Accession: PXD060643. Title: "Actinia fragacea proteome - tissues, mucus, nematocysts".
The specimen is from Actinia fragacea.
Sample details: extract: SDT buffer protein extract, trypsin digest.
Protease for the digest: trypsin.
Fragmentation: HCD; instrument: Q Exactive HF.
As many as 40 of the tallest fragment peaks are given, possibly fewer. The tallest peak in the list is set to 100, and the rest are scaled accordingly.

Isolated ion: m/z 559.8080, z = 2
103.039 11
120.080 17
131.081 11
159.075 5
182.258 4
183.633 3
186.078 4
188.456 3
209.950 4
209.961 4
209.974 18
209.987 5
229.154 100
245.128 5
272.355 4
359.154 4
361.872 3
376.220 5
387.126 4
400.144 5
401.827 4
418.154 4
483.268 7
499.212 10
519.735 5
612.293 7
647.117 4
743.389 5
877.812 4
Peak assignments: Imm-F = 120.080; a2 = 131.081; b2 = 159.075; y2 = 229.154; FP internal = 245.128; GSDV internal = 359.154; y3 = 376.220; b5-H2O = 400.144; b5 = 418.154; b6-H2O = 499.212; b7-H2O = 612.293; b8 = 743.389
Assignment: SAGSDVLLFPL, favoured
Precursor neutral mass: 1117.601 Da